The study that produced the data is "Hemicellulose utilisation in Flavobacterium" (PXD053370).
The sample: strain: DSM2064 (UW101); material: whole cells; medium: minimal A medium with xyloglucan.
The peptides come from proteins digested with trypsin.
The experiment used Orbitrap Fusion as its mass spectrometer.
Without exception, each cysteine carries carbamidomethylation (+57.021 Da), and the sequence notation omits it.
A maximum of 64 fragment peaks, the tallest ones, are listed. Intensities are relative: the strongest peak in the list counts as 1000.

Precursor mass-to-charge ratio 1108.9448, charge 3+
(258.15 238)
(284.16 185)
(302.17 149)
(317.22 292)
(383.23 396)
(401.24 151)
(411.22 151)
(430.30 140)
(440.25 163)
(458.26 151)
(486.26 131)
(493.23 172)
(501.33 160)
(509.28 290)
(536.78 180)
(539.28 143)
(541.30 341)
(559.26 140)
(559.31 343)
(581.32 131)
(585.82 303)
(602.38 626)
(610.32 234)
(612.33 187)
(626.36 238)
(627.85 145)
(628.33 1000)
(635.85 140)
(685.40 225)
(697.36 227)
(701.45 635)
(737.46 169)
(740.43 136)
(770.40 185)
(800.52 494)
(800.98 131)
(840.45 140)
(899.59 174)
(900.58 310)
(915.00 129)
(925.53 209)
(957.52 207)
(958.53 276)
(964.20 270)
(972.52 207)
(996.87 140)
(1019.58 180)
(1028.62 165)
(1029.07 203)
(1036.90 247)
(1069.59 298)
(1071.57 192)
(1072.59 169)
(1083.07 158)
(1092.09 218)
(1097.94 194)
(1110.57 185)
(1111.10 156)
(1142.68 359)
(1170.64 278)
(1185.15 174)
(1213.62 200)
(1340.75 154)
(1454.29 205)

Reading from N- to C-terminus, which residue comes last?
Lysine, written K.

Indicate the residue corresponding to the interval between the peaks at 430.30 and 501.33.
The gap is 71.03, which matches alanine (A), residue mass 71.04.

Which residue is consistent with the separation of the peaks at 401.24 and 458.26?
A difference of 57.02 is observed; it matches glycine (G), residue mass 57.02.

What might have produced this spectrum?
TVTVGTSPTINVVLTQDTQNLNEVVVTALGIK
ID confidence: 0.99

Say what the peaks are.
[(284.16, "b3-H2O"), (302.17, "b3"), (317.22, "y3"), (383.23, "b4-H2O"), (401.24, "b4"), (430.30, "y4"), (440.25, "b5-H2O"), (458.26, "b5"), (501.33, "y5"), (541.30, "b6-H2O"), (559.31, "b6"), (602.38, "y6"), (628.33, "b7-H2O"), (685.40, "y13 2+"), (701.45, "y7"), (740.43, "y14-H2O 2+"), (800.52, "y8"), (899.59, "y9"), (957.52, "b10"), (1019.58, "y19-H2O 2+"), (1028.62, "y10"), (1069.59, "y20-NH3 2+"), (1071.57, "b11"), (1142.68, "y11"), (1170.64, "b12"), (1454.29, "y28-NH3 2+")]

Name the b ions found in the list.
b3, b4, b5, b6, b10, b11 and b12.

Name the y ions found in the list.
y3, y4, y5, y6, y7, y8, y9, y10, y11 and y13.

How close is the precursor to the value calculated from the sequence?
The m/z should be 1108.9469 in theory, so the error is -1.9 ppm.

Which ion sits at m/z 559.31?
The ion b6 gives the peak at m/z 559.31; it corresponds to the first 6 residues (TVTVGT), charge 1+.